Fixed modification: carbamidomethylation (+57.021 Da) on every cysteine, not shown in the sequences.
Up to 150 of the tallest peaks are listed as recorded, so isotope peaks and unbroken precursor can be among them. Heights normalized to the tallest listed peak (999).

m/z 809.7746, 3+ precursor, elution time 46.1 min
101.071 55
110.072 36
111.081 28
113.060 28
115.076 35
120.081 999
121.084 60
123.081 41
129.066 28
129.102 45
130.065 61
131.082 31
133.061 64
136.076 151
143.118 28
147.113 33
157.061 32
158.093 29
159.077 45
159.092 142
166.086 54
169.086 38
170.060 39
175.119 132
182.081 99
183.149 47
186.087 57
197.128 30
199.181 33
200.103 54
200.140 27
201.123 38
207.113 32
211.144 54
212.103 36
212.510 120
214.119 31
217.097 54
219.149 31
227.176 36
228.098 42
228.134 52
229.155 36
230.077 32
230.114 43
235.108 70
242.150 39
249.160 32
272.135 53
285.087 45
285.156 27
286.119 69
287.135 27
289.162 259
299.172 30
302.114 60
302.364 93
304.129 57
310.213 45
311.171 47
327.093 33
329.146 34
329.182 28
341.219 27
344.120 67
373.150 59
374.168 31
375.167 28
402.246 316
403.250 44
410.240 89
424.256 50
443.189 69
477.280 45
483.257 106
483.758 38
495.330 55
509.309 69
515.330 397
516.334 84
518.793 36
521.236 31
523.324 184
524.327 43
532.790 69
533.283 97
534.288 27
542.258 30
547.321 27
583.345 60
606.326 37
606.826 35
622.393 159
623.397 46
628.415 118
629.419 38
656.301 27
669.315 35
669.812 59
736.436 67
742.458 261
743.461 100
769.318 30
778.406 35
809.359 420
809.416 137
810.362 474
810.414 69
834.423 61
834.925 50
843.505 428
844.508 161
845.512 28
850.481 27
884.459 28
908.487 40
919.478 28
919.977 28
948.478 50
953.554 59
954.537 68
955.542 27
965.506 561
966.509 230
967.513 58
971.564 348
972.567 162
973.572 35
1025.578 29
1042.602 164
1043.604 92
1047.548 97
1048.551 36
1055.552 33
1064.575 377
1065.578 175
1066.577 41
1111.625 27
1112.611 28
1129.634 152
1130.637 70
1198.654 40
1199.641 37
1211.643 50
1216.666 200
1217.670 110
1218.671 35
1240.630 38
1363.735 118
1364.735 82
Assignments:
y1 +R	175.119
y2 +N	289.162
y3 +L	402.246
y4 +L	515.330
y5 +I	628.415
y6 +N	742.458
y7 +T	843.505
y8 +Q	971.564
y9 +A	1042.602
y10 +S	1129.634
y11 +S	1216.666
y12 +F	1363.735
b2 +LP	211.144
b3 +V	310.213
b4 +N	424.256
b5 +V	523.324
b6 +V	622.393
b7 +N	736.436
b8 +N	850.481
b9 +D	965.506
b10 +V	1064.575
b11 +F	1211.643
y1-NH3	158.093
y2-NH3	272.135
y8-H2O	953.554
y8-NH3	954.537
y8-H2O++	477.280
y9-NH3	1025.578
y10-H2O	1111.625
y10-NH3	1112.611
y11-H2O	1198.654
y11-NH3	1199.641
b9-NH3	948.478
b10-NH3	1047.548
a2	183.149
a5	495.330
int(SA-CO)	131.082
int(SA)	159.077
int(PV)	197.128
int(IL-CO)	199.181
int(AQ)	200.103
int(NI-CO)	200.140
int(FS-CO)	207.113
int(QT-H2O)	212.103
int(VN)	214.119
int(FS-H2O)	217.097
int(IL)	227.176
int(NI)	228.134
int(ND)	230.077
int(QT)	230.114
int(FS)	235.108
int(SAQ)	287.135
int(PVN)	311.171
int(NDV)	329.146
int(TNI)	329.182
int(NIL)	341.219
int(NND)	344.120
int(SSAQ)	374.168
int(PVNV)	410.240
int(VNND)	443.189
int(PVNVV)	509.309
imm. Q	101.071
imm. F	120.081
imm. F iso1	121.084
y3 iso1	403.250
y4 iso1	516.334
b5 iso1	524.327
b6 iso1	623.397
y5 iso1	629.419
y6 iso1	743.461
y7 iso1	844.508
y7 iso2	845.512
y8-NH3 iso1	955.542
b9 iso1	966.509
b9 iso2	967.513
y8 iso1	972.567
y8 iso2	973.572
y9 iso1	1043.604
b10-NH3 iso1	1048.551
b10 iso1	1065.578
b10 iso2	1066.577
y10 iso1	1130.637
y11 iso1	1217.670
y11 iso2	1218.671
y12 iso1	1364.735
What it could be:
1. LPVNVVNNDVFSSAQTNILLNR - very high
Modified residues: none; Formula: C106H175N31O34; Explained intensity: 69%; Bond coverage: 20 of 21; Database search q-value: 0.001; Precursor neutral mass: 2426.302 Da; Order not fixed by the main ion series: L1-P2

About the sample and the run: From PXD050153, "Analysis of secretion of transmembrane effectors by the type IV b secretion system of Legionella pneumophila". Species sampled: Legionella pneumophila. The enzyme used for digestion was trypsin. The measurements used Q Exactive as the mass spectrometer and HCD for fragmentation.